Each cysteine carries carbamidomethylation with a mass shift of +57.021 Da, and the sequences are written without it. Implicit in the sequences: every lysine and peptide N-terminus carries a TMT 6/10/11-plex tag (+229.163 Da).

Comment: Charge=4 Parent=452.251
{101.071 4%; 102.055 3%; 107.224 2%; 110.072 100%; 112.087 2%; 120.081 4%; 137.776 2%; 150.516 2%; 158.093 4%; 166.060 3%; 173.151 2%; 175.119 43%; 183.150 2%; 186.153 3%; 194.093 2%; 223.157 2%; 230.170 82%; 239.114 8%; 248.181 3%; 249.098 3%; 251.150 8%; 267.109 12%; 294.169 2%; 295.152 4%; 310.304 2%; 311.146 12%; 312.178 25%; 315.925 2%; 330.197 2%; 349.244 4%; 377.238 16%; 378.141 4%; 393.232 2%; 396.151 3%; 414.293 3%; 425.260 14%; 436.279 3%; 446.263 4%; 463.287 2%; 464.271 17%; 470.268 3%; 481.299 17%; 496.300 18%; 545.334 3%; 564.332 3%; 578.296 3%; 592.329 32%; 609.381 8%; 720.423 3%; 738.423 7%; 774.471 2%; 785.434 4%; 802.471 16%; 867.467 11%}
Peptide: FSQPLHEEIALHR
ID confidence: 0.99
Chemical formula: C79[13C]4H129N22[15N]O22 | Calculated monoisotopic mass: 1804.9787 Da | Bonds covered: 11 of 12 | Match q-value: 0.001 | Protein match: Mitogen-activated protein kinase kinase kinase 6 (MAP3K6, O95382) | Taxon: Homo sapiens | Observed mass: 1804.975 Da
Annotation:
{101.071 4% = imm. Q; 102.055 3% = imm. E; 107.224 2% = n/a; 110.072 100% = imm. H; 112.087 2% = imm. R-NH3; 120.081 4% = imm. F; 137.776 2% = n/a; 150.516 2% = n/a; 158.093 4% = y1-NH3+; 166.060 3% = n/a; 173.151 2% = n/a; 175.119 43% = y1+; 183.150 2% = n/a; 186.153 3% = n/a; 194.093 2% = n/a; 223.157 2% = int(LH-CO); 230.170 82% = tag ion; 239.114 8% = int(HE-CO); 248.181 3% = n/a; 249.098 3% = int(HE-H2O); 251.150 8% = int(LH); 267.109 12% = int(HE); 294.169 2% = y2-H2O+; 295.152 4% = y2-NH3+; 310.304 2% = n/a; 311.146 12% = n/a; 312.178 25% = y2+; 315.925 2% = n/a; 330.197 2% = n/a; 349.244 4% = a1+; 377.238 16% = b1+; 378.141 4% = int(HEE-H2O); 393.232 2% = n/a; 396.151 3% = int(HEE); 414.293 3% = n/a; 425.260 14% = y3+; 436.279 3% = a2+; 446.263 4% = b2-H2O+; 463.287 2% = n/a; 464.271 17% = b2+; 470.268 3% = b6++; 481.299 17% = n/a; 496.300 18% = y4+; 545.334 3% = n/a; 564.332 3% = a3+; 578.296 3% = n/a; 592.329 32% = b3+; 609.381 8% = y5+; 720.423 3% = y6-H2O+; 738.423 7% = y6+; 774.471 2% = a5+; 785.434 4% = b5-NH3+; 802.471 16% = b5+; 867.467 11% = y7+}

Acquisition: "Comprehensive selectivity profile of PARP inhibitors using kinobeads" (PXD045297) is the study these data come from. Sample species: Homo sapiens. Kinobeads competition pull-down with PARP inhibitors (olaparib, talazoparib, niraparib) in a lysate mix of human cell lines and placenta, in a 9-point dose-response with TMT quantification. The aim is to find kinase off-targets of each inhibitor. Recorded for this sample: material: lysate mix of HEK293, K-562, HepG2 cells and placenta; method: kinobeads pull-down, TMT labelled. The peptides come from proteins digested with trypsin.